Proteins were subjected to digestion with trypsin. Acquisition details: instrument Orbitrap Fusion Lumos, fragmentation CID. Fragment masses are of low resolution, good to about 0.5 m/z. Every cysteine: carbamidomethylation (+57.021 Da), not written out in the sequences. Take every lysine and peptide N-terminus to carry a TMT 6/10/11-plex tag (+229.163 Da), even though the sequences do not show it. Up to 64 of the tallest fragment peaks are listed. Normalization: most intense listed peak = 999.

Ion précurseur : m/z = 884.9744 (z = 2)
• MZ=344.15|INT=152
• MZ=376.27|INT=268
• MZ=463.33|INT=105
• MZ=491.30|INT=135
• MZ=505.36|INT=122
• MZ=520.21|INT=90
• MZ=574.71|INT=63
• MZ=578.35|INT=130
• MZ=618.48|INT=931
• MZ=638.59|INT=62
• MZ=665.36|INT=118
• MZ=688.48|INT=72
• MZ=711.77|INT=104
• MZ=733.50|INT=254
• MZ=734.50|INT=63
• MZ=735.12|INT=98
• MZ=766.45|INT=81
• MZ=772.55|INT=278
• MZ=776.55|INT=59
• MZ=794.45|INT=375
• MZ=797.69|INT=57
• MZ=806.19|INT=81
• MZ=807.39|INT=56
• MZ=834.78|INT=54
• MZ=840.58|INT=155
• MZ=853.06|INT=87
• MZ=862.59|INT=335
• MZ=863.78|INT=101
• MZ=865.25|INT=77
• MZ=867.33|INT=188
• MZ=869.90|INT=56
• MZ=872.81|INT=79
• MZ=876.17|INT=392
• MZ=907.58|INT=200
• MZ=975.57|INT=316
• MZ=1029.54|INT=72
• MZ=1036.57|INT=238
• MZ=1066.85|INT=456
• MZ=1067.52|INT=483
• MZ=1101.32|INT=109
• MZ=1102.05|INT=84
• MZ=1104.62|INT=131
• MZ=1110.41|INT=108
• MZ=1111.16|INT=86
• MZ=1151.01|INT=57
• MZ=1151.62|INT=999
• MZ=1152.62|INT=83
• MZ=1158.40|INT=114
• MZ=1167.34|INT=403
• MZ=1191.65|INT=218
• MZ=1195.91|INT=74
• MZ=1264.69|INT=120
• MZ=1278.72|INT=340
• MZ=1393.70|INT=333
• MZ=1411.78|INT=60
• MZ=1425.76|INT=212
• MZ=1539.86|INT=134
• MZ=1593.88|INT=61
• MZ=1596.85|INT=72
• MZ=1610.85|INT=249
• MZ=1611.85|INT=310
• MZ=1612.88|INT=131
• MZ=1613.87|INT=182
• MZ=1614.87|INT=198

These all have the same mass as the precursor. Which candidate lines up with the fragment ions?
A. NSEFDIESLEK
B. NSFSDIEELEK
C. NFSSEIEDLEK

Answer: C

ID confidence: confident
Peak identities: 344.15 [b1], 376.27 [y1], 463.33 [a2], 491.30 [b2], 505.36 [y2], 578.35 [b3], 618.48 [y3], 665.36 [b4], 733.50 [y4], 734.50 [y4 M+1], 766.45 [a5], 776.55 [b5-H2O], 794.45 [b5], 862.59 [y5], 863.78 [y5 M+1], 876.17 [precursor-H2O++], 907.58 [b6], 975.57 [y6], 1036.57 [b7], 1104.62 [y7], 1151.62 [b8], 1152.62 [b8 M+1], 1191.65 [y8], 1264.69 [b9], 1278.72 [y9], 1393.70 [b10], 1425.76 [y10]